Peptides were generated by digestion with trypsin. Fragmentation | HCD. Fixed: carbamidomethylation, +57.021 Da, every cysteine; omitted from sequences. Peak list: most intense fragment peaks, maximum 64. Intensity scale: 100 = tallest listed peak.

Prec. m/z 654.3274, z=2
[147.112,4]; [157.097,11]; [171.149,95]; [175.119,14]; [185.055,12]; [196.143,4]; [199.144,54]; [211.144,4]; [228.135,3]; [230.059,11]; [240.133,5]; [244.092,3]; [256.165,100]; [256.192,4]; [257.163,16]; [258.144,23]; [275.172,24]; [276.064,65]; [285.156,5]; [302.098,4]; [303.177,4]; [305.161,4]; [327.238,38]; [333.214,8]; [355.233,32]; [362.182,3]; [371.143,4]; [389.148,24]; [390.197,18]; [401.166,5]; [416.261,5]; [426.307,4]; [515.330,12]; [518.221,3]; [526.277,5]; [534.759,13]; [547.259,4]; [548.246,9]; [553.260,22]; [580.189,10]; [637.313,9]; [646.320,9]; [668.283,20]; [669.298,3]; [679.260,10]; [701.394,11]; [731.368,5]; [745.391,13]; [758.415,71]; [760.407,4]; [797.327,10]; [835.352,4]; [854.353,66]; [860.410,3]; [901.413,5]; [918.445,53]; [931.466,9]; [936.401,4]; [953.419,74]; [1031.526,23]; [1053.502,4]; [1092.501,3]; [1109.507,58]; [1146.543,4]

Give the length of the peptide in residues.
It contains 12 residues.

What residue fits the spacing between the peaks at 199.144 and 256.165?
Spacing 57.021 -> glycine (G), residue mass 57.021.

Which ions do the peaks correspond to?
147.11  y1
157.10  internal VG
171.15  a2
199.14  b2
244.09  internal DQ
256.17  b3
258.14  y2-NH3
275.17  y2
302.10  internal GED
327.24  a4
355.23  b4
390.20  y3
401.17  internal VGED
553.26  y4
668.28  y5
797.33  y6
854.35  y7
918.45  b9
953.42  y8
1109.51  y10

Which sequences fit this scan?
VVGVVGEDYDQK (prob. 99%)